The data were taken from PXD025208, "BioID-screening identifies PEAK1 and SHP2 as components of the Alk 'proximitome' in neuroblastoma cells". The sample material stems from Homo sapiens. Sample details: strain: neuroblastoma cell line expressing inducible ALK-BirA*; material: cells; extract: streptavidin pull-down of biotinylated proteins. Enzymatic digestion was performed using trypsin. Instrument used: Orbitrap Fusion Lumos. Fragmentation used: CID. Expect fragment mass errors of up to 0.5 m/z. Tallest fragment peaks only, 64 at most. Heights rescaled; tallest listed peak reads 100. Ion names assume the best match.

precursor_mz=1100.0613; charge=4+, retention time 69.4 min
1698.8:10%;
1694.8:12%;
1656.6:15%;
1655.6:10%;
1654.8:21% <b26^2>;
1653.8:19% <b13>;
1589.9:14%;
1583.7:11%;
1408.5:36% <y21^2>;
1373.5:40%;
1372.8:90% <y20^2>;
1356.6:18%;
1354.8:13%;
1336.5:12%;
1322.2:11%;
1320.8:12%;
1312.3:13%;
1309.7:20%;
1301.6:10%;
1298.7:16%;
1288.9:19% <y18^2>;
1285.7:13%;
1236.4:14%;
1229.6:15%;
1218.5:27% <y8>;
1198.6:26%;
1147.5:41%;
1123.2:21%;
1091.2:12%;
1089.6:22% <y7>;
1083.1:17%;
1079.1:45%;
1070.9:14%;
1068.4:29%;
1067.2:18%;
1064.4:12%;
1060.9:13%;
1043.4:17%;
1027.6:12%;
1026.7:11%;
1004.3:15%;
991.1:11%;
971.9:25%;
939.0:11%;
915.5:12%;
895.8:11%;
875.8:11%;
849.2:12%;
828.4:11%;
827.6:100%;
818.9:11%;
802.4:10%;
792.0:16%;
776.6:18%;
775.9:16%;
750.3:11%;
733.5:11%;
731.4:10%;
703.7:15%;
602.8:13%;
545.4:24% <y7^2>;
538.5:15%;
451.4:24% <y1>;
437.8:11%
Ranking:
1. [TMTpro]-STAPETAIEC[Methylthio]TQAPAPASEDEK[TMTpro]VVVEPPEGEEK[TMTpro] 90%
Modified residues: a TMTpro tag on the N-terminus, methylthio (MMTS) blocking on C10, a TMTpro tag on K22 and a TMTpro tag on K33; Molecular formula: C170[13C]21H309N39[15N]6O67S2; Share of listed intensity explained: 23%; Protein match: Chromodomain-helicase-DNA-binding protein 4 (CHD4, Q14839); Protein's organism: Homo sapiens; Neutral mass: 4396.216 Da